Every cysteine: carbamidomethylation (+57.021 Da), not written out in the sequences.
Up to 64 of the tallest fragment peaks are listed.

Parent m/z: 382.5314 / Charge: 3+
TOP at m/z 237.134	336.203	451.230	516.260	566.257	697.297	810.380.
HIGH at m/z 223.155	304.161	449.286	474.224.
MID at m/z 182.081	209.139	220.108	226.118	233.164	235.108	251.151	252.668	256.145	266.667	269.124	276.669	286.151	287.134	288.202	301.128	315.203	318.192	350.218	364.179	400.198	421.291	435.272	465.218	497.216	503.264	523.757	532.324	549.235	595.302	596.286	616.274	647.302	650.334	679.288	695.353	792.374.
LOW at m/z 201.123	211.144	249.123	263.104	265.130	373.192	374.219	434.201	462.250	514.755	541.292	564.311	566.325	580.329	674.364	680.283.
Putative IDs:
1. VVHIMDFQ[Deamidated]R - 0.99
PTMs: deamidation on Q8; Formula: C51H80N14O14S; Matched intensity: 73%; Bonds covered: 7 of 8; Species: Homo sapiens; Measured neutral mass: 1144.572 Da; Order not fixed by the main ion series: Q8-R9
Annotated peaks:
304.161  y2
451.230  y3
226.118  y3++
566.257  y4
697.297  y5
810.380  y6
474.224  y7++
523.757  y8++
336.203  b3
449.286  b4
580.329  b5
695.353  b6
286.151  y2-H2O
287.134  y2-NH3
434.201  y3-NH3
549.235  y4-NH3
679.288  y5-H2O
792.374  y6-H2O
465.218  y7-H2O++
514.755  y8-H2O++
318.192  b3-H2O
421.291  a4
209.139  internal VH-CO
223.155  internal HI-CO
235.108  internal DF-CO
237.134  internal VH
251.151  internal HI
263.104  internal DF
350.218  internal VHI
497.216  internal HIMD

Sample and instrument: Organism of origin: Homo sapiens. Recorded for this sample: run type: fraction series; material: cell lysate tryptic digest; method: 2D SCX-RP UHPLC-MS/MS, long gradients; fraction: SCX 50 mM salt step. For digestion, trypsin was used. The spectra were recorded with HCD fragmentation.